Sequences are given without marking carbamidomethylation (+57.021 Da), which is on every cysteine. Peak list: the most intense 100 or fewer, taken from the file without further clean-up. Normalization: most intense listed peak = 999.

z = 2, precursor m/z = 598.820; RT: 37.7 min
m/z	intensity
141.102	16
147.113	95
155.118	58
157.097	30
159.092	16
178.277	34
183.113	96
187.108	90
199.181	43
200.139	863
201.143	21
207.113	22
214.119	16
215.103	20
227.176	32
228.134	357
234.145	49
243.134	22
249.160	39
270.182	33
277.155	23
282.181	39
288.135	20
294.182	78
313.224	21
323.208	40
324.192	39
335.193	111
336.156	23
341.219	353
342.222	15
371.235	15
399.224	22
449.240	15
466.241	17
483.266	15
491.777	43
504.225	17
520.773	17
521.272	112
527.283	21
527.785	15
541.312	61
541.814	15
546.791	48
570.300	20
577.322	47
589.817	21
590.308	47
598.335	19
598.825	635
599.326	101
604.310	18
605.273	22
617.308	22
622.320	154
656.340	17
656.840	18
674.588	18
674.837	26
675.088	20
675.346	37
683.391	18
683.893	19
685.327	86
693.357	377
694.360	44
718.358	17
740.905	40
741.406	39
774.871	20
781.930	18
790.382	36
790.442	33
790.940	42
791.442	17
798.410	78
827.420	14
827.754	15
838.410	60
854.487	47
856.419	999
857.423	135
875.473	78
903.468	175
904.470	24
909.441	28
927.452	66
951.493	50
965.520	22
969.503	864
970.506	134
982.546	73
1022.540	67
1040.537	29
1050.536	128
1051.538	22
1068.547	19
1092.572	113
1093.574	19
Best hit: NLLYATWTSK, 99%
Modified residues: none; Chemical formula: C56H85N13O16; Calculated monoisotopic mass: 1195.6237 Da; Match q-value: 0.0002; Taxon: Homo sapiens
Labelled peaks: y1 147.113 | W immonium 159.092 | internal-LL-28 199.181 | a2 200.139 | a2 M+1 201.143 | internal-LL 227.176 | b2 228.134 | y2 234.145 | internal-LY-28 249.160 | internal-LY 277.155 | internal-TW 288.135 | a3 313.224 | b3-18 323.208 | b3-17 324.192 | y3 335.193 | internal-YAT 336.156 | b3 341.219 | b3 M+1 342.222 | internal-LYAT 449.240 | y4 521.272 | p-18^2+ 589.817 | p-17^2+ 590.308 | y5-18 604.310 | y5 622.320 | y6-18 675.346 | y6 693.357 | y6 M+1 694.360 | y7-18 838.410 | y7 856.419 | y7 M+1 857.423 | y8-18 951.493 | y8 969.503 | y8 M+1 970.506 | b9 1050.536 | b9 M+1 1051.538

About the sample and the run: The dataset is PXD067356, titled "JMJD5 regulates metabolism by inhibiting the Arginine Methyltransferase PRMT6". The study covers Homo sapiens and Mus musculus. Recorded for this sample: genotype: JMJD5 catalytically dead mutant. The digestion used trypsin. Fragmentation: HCD; instrument: Orbitrap Fusion Lumos.